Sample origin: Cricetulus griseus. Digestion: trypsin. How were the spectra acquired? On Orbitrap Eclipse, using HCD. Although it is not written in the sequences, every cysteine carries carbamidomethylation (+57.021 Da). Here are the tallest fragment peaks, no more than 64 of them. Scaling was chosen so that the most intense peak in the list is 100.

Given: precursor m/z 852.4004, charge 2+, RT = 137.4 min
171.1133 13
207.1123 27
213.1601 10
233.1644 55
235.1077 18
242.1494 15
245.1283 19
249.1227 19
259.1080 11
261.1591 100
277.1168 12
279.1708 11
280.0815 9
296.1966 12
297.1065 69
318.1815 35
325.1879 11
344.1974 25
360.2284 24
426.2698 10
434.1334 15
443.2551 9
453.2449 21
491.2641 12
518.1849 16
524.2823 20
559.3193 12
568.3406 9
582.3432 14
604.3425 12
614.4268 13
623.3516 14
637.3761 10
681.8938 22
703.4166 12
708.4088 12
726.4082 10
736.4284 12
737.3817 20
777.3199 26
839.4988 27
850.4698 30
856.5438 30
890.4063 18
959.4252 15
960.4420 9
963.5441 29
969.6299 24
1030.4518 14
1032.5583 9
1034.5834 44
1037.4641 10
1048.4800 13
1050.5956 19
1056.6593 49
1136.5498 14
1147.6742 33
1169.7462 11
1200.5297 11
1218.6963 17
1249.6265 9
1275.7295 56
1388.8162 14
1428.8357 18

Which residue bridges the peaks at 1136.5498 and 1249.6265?
gap=113.0767; residue=leucine or isoleucine (L/I); residue mass=113.0841

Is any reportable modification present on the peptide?
Modifications to report: none.

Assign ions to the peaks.
y2+ at 297.1065, b2+ at 261.1591, b3+ at 360.2284, b5+ at 604.3425, b6+ at 703.4166, b10+ at 1136.5498, b11+ at 1249.6265, a2+ at 233.1644, VPF internal at 344.1974, TCGD internal at 434.1334

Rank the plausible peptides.
FIVPFVTCGDLSAYD
Probability correct: 99%